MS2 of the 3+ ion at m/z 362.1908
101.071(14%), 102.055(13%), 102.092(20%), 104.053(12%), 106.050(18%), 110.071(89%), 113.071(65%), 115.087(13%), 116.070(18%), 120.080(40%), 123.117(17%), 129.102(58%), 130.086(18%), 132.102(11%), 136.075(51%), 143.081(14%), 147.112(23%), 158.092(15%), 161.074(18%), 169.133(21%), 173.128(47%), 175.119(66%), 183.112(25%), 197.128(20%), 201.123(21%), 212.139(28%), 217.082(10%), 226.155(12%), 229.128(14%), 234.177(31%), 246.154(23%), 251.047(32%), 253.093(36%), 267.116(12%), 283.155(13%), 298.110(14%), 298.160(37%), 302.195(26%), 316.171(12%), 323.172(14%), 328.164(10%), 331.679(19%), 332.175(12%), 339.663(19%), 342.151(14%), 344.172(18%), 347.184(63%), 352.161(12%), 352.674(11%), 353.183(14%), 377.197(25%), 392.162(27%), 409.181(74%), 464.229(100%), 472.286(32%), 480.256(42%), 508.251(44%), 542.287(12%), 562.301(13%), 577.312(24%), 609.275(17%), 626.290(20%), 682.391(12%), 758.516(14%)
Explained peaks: 104.053 -> immonium M, 110.071 -> immonium H, 158.092 -> y1-NH3, 175.119 -> y1, 229.128 -> y2-NH3, 246.154 -> y2, 253.093 -> b2, 352.161 -> b3, 377.197 -> y3, 409.181 -> b4, 464.229 -> y4, 480.256 -> a5, 508.251 -> b5, 577.312 -> y5
Peptide: HDVGVLSMAR
Estimated confidence: 0.99
Calculated mass: 1083.5495 Da; Precursor error: +1.0 ppm; Explained intensity: 34%; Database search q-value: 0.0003; Species: Blautia producta; Measured neutral mass: 1083.551 Da

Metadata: The analysed material came from Blautia producta ATCC 27340 = DSM 2950. Recorded for this sample: strain: DSM 2950; genome: CP039126; material: cells; time: exponential phase; medium: YCFA; extract: low-molecular-weight fraction, basic depletion (ACN/TEAB). Digestion of the proteins employed trypsin. Precursor fragmentation: HCD.